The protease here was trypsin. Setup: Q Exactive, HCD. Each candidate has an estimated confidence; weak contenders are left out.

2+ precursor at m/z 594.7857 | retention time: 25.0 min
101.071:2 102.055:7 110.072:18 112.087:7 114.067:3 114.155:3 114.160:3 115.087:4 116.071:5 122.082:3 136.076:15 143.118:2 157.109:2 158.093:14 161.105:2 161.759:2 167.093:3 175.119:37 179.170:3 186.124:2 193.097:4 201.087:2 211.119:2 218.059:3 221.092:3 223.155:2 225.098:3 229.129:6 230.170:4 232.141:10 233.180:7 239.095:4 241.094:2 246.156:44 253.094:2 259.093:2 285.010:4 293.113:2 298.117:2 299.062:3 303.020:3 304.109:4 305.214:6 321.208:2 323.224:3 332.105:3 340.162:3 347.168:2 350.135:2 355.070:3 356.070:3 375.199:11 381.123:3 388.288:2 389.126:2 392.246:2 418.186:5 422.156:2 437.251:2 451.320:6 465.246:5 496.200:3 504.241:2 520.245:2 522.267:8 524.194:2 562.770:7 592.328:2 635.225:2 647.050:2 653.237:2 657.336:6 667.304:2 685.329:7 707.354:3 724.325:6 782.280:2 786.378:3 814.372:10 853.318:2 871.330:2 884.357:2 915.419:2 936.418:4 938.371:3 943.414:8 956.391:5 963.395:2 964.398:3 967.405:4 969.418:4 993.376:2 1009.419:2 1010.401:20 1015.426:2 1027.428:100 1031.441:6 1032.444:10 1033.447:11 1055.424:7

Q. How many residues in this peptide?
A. 7 residues.

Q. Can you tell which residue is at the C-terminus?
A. Arginine, i.e. R.

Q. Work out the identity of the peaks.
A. 102.055 (imm(E)); 112.087 (imm(R-NH3)); 136.076 (imm(Y)); 157.109 (y1-H2O); 158.093 (y1-NH3); 175.119 (y1); 229.129 (y2-NH3); 246.156 (y2); 305.214 (intact tag); 350.135 (GYE internal); 375.199 (y3); 422.156 (YEE internal); 437.251 (a1); 465.246 (b1); 504.241 (y4); 522.267 (b2); 657.336 (a3); 667.304 (y5); 685.329 (b3); 724.325 (y6); 786.378 (a4); 814.372 (b4); 915.419 (a5); 943.414 (b5)

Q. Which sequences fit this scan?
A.
  [TMTpro]-C[Carbamidomethyl]GYEEAR [99%]

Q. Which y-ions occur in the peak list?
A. y1, y2, y3, y4, y5 and y6.

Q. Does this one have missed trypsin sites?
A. Zero missed sites.